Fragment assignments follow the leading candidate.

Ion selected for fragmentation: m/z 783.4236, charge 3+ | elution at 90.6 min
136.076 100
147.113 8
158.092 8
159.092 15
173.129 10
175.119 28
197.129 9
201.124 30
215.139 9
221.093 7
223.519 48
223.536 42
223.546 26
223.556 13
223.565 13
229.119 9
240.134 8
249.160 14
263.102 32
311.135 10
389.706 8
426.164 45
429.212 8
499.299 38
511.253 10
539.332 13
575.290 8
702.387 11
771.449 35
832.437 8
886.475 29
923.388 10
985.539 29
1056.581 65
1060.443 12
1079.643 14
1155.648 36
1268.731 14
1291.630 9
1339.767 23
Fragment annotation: 175.119 [y1], 499.299 [y4], 771.449 [y7], 886.475 [y8], 985.539 [y9], 1056.581 [y10], 1155.648 [y11], 1268.731 [y12], 1339.767 [y13], 263.102 [b2], 426.164 [b3], 158.092 [y1-NH3], 197.129 [int(LT-H2O)], 215.139 [int(LT)], 429.212 [int(TQQA)], 136.076 [imm. Y]
Ranking: {"FDYILTQQALVAVDSGKPINR": "near certain, 99%"}
Modifications: none
Elemental formula: C106H170N28O32
Calculated monoisotopic mass: 2347.2536 Da
Intensity explained: 59%
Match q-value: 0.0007
Species: Cajanus cajan
Observed mass: 2347.249 Da

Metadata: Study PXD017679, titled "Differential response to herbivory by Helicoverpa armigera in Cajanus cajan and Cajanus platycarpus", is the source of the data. Sample organism: Cajanus cajan. Experimental condition: material: leaf. The digest was prepared with trypsin. These spectra were measured on Q Exactive HF.